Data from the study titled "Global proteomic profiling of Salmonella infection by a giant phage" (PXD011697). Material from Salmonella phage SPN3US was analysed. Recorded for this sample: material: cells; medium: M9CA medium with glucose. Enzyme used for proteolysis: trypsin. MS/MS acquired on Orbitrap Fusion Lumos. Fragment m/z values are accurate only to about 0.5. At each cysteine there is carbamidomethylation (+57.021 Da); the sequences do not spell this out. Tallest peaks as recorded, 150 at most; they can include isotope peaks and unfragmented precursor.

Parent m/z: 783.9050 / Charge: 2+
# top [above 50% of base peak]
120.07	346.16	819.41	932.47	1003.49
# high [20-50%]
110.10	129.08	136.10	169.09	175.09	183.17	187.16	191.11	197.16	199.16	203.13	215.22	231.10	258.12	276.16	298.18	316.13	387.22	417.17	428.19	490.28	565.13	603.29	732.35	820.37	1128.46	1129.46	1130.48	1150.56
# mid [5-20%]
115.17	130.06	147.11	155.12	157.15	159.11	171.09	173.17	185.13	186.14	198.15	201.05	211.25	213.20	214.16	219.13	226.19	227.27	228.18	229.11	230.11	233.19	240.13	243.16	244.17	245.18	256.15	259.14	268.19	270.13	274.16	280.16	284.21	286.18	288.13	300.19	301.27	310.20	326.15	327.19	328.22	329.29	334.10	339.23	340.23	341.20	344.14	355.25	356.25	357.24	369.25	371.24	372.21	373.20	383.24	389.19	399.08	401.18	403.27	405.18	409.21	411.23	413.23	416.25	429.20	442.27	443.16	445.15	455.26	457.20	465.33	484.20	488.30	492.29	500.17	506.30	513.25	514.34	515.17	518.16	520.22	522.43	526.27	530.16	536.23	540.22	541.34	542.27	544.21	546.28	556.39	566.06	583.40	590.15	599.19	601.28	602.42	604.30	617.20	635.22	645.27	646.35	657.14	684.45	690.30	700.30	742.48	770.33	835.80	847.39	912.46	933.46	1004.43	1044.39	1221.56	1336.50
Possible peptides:
  TEDAFALSELTITR: near certain
Modified residues: none
Elemental formula: C68H111N17O25
Mass error: +1.1 ppm
Matched intensity: 33%
Backbone bonds with an ion: 12 of 13
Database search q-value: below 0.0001
Protein match: Uncharacterized protein (SPN3US_0160, G5DEQ3)
Organism: Salmonella phage
Precursor neutral mass: 1565.795 Da
Order not fixed by the main ion series: T1-E2
Labelled peaks: 819.41 (y7) | 1003.49 (y9) | 932.47 (y8) | 346.16 (b3) | 120.07 (imm(F)) | 1150.56 (y10) | 203.13 (a2) | 417.17 (b4) | 231.10 (b2) | 175.09 (y1) | 603.29 (y5) | 258.12 (y2-H2O) | 820.37 (y7 iso1) | 732.35 (y6) | 490.28 (y4) | 276.16 (y2) | 389.19 (y3) | 399.08 (b4-H2O) | 371.24 (y3-H2O) | 1221.56 (y11) | 546.28 (b5-H2O) | 617.20 (b6-H2O) | 604.30 (y5 iso1) | 635.22 (b6) | 933.46 (y8 iso1) | 1004.43 (y9 iso1) | 536.23 (a5)